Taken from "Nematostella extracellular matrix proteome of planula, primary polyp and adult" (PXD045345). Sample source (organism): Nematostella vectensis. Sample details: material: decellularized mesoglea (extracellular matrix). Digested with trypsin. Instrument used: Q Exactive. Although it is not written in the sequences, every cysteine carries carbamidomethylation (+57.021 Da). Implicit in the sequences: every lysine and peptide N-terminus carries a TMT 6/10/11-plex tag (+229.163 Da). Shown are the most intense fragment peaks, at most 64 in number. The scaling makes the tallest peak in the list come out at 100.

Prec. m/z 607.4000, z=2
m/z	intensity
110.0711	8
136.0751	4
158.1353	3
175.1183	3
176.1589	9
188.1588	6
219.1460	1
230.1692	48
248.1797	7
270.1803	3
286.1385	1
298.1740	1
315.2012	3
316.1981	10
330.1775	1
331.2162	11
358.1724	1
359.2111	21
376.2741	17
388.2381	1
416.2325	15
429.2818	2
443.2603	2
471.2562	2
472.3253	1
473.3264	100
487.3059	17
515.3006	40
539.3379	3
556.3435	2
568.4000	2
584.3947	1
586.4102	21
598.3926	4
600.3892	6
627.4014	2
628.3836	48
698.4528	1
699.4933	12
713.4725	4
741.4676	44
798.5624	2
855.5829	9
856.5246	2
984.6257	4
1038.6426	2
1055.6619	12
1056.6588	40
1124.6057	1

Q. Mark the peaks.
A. {"376.27": "y1", "473.33": "y2", "586.41": "y3", "699.49": "y4", "798.56": "y5", "855.58": "y6", "359.21": "b1", "416.23": "b2", "515.30": "b3", "628.38": "b4", "741.47": "b5", "568.40": "y3-18", "331.22": "a1", "388.24": "a2", "487.31": "a3", "600.39": "a4", "713.47": "a5", "598.39": "parent-18^2+", "270.18": "int. GVI", "230.17": "tag ion"}

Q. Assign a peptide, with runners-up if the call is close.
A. EGVILPK
Probability correct: 99%

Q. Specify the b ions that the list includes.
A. b1, b2, b3, b4 and b5.

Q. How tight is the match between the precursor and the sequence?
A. Expected m/z 607.3997; deviation +0.6 ppm.